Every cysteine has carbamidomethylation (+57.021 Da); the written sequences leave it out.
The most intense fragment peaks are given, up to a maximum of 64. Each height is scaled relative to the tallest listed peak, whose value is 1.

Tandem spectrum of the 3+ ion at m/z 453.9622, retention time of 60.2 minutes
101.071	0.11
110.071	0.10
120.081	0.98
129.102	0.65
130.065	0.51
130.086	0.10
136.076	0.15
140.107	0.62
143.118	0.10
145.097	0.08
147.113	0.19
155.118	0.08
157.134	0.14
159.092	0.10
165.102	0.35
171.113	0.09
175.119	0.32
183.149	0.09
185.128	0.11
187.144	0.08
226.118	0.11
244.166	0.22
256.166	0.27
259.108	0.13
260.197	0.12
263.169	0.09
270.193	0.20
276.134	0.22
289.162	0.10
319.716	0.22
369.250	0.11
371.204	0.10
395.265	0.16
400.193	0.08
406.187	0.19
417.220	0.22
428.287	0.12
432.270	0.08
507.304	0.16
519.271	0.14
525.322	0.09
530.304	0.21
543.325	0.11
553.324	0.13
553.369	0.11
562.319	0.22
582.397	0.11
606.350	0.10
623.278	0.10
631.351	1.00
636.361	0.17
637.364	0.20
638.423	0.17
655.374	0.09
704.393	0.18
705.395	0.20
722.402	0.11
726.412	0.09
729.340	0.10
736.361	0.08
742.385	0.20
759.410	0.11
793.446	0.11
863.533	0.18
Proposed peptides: {"AK(+56.03)LKPGAPLK(+56.03)PK": "40%"}
Annotation: 129.102 is y1-H2O, 256.166 is b2, 244.166 is y2, 319.716 is y5++, 147.113 is y1, 863.533 is y8, 638.423 is y5, 428.287 is y3, 185.128 is b3++, 369.250 is b3, 130.086 is y1-NH3, 432.270 is y8++

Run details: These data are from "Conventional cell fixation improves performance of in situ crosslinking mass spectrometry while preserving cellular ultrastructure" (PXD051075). The study's record names Escherichia coli and Homo sapiens. The sample: strain: A549; material: cells; treatment: no fixation; dose: 1 mM labeling reagent; time: 30 min labeling; medium: Ham's F-12K with 10% FBS. Cleaved with trypsin. Setup: Orbitrap Eclipse, HCD.